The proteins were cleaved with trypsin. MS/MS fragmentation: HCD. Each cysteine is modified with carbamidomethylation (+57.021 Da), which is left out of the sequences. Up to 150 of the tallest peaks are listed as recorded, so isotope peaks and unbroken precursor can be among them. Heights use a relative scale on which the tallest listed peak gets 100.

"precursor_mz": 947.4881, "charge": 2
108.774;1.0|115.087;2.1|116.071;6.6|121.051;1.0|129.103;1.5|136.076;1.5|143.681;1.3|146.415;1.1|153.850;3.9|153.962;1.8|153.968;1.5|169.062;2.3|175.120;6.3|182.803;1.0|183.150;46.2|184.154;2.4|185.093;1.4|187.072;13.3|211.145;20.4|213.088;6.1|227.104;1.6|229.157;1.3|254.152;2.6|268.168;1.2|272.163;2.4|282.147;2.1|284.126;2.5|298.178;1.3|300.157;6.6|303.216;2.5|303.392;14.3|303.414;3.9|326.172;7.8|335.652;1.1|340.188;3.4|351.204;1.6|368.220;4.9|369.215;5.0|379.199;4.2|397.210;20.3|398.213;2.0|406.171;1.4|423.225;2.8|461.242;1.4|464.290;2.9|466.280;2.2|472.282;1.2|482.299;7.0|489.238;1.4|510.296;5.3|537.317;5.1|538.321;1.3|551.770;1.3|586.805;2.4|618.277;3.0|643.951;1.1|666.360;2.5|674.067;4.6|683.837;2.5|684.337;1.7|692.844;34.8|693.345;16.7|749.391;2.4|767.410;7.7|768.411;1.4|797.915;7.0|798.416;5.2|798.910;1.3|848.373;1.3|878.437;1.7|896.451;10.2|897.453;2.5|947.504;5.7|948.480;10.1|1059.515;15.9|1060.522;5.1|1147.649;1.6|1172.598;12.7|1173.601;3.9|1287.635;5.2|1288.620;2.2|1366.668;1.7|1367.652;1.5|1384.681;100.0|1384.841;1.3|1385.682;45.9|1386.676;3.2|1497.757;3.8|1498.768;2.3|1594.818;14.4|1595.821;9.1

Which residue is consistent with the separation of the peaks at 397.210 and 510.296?
Spacing 113.086 -> leucine or isoleucine (L/I), residue mass 113.084.

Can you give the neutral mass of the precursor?
Multiplying (m/z − 1.00728) by 2 gives a neutral mass of 1892.962 Da.

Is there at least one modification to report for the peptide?
No, none to report.

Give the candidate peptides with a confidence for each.
* EGIPIPDLYETEAYKR (firm)

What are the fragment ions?
136.076: imm Y | 169.062: b(2)-18 | 175.120: y(1) | 183.150: IP-28 internal | 184.154: IP-28 internal 13C | 185.093: PD-28 internal | 187.072: b(2) | 211.145: IP internal | 213.088: PD internal | 268.168: GIP internal | 272.163: a(3) | 282.147: b(3)-18 | 300.157: b(3) | 303.216: y(2) | 326.172: IPD internal | 369.215: a(4) | 379.199: b(4)-18 | 397.210: b(4) | 398.213: b(4) 13C | 423.225: PIPD internal | 466.280: y(3) | 482.299: a(5) | 489.238: PDLY internal | 510.296: b(5) | 537.317: y(4) | 538.321: y(4) 13C | 586.805: y(9)^2+ | 618.277: PDLYE internal | 666.360: y(5) | 683.837: y(11)-18^2+ | 684.337: y(11)-18^2+ 13C | 692.844: y(11)^2+ | 693.345: y(11)^2+ 13C | 749.391: y(12)^2+ | 767.410: y(6) | 768.411: y(6) 13C | 797.915: y(13)^2+ | 798.416: y(13)^2+ 13C | 798.910: y(13)^2+ 13C2 | 878.437: y(7)-18 | 896.451: y(7) | 897.453: y(7) 13C | 1059.515: y(8) | 1060.522: y(8) 13C | 1172.598: y(9) | 1173.601: y(9) 13C | 1287.635: y(10) | 1366.668: y(11)-18 | 1367.652: y(11)-17 | 1384.681: y(11) | 1385.682: y(11) 13C | 1386.676: y(11) 13C2 | 1497.757: y(12) | 1498.768: y(12) 13C | 1594.818: y(13) | 1595.821: y(13) 13C

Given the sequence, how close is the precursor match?
That is an error of +5.1 ppm, since the calculated m/z is 947.4833.

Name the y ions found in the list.
y1, y2, y3, y4, y5, y6, y7, y8, y9, y10, y11, y12 and y13.